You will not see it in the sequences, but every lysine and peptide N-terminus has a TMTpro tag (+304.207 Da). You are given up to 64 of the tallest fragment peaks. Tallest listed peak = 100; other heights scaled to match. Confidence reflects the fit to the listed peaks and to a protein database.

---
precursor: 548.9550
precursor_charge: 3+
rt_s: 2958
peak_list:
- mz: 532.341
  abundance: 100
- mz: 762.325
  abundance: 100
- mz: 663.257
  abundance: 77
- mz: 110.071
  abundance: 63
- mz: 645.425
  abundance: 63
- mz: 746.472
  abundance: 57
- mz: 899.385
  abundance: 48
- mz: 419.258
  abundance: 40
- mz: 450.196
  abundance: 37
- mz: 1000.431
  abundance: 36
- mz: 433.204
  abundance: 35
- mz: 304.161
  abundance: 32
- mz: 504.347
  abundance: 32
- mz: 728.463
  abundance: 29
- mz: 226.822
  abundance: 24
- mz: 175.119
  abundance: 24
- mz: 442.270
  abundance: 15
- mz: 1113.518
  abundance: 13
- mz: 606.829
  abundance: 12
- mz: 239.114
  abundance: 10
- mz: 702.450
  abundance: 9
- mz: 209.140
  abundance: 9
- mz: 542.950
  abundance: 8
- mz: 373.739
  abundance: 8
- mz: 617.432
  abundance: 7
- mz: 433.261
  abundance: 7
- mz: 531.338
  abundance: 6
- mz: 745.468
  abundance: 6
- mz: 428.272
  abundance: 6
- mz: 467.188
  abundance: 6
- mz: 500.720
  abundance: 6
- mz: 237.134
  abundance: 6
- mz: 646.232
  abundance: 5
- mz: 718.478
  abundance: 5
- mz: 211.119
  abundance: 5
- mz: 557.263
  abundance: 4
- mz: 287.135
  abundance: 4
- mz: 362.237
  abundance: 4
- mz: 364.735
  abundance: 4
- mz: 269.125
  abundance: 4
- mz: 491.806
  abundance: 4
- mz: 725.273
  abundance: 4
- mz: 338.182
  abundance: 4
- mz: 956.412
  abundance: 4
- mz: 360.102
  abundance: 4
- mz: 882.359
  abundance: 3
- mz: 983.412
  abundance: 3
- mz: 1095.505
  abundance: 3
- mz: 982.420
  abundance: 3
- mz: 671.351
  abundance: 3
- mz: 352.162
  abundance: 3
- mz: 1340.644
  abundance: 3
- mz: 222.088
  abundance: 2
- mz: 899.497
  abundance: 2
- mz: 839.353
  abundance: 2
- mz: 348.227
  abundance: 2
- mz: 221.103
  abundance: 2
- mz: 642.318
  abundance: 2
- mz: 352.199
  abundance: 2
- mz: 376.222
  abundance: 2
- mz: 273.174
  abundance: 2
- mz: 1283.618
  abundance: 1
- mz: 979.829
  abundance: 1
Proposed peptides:
#1 GGILTHVDDEER, 0.99
PTMs: only the fixed ones
Molecular formula: C63[13C]7H114N18[15N]2O25
Mass error: -0.5 ppm
Matched intensity: 91%
Protein match: NADH-quinone oxidoreductase subunit I (nuoI, Q6MIR9)
Position in protein: 158-169
Species: Bdellovibrio bacteriovorus
Precursor neutral mass: 1643.843 Da
Residues whose order the peaks leave open: none
Assignments:
175.119 y1
304.161 y2
433.204 y3
663.257 y5
762.325 y6
899.385 y7
450.196 y7(2+)
1000.431 y8
500.720 y8(2+)
1113.518 y9
557.263 y9(2+)
1283.618 y11
642.318 y11(2+)
362.237 b1
419.258 b2
532.341 b3
645.425 b4
746.472 b5
442.270 b6(2+)
491.806 b7(2+)
606.829 b9(2+)
671.351 b10(2+)
287.135 y2-NH3
646.232 y5-NH3
882.359 y7-NH3
982.420 y8-H2O
983.412 y8-NH3
1095.505 y9-H2O
728.463 b5-H2O
433.261 b6-H2O(2+)
504.347 a3
617.432 a4
718.478 a5
542.950 p-H2O(3+)
209.140 int HV-CO
211.119 int TH-CO
221.103 int TH-H2O
237.134 int HV
239.114 int TH
338.182 int THV
352.162 int HVD
352.199 int LTH
360.102 int DDE
467.188 int HVDD
110.071 Imm-H

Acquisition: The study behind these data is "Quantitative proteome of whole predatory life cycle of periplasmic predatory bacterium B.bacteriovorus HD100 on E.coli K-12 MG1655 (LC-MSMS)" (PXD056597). Species sampled: Bdellovibrio bacteriovorus HD100. Conditions of this sample: strain: HD100 and K-12 MG1655; material: cell pellet; genotype: wild type; medium: Ca/HEPES buffer. Peptides were produced with trypsin as the protease. MS used: Orbitrap Fusion Lumos.